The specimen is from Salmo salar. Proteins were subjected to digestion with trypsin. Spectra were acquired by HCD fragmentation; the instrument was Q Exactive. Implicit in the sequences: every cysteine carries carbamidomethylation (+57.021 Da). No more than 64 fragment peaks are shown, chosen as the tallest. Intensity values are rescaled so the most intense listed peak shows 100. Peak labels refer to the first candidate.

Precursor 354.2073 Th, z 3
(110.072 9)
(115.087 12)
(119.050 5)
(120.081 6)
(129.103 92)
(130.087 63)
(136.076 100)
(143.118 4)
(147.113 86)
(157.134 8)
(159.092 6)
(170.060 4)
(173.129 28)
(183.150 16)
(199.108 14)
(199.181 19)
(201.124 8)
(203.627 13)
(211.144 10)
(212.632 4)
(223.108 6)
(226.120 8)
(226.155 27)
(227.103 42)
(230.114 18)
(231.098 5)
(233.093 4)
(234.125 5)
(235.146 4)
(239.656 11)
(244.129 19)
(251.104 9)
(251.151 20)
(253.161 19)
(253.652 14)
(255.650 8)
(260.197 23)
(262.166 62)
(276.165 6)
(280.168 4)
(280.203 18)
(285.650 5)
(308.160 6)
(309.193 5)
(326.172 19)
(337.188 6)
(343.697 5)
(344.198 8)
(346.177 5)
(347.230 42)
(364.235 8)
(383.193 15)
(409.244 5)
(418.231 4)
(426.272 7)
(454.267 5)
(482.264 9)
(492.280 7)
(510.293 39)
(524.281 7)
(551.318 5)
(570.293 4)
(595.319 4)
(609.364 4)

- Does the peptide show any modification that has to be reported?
  No modification to report.

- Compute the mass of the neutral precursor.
  Taking the proton mass 1.00728 off the m/z and then multiplying by 3 gives 1059.600 Da.

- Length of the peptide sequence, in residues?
  Residue count: 9.

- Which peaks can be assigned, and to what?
  y1-H2O (129.103) | y1-NH3 (130.087) | imm. Y (136.076) | y1 (147.113) | b2 (226.155) | y4++ (255.650) | y2 (260.197) | b5++ (276.165) | internal-PEV-H2O (308.160) | internal-PEV (326.172) | y3 (347.230) | y7++ (418.231) | internal-KPEV (454.267) | y4-H2O (492.280) | y4 (510.293) | b5 (551.318) | y5 (609.364)

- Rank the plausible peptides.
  {"PKPEVYSIK": "confident"}

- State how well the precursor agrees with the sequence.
  The error is +3.4 ppm relative to the theoretical m/z of 354.2061.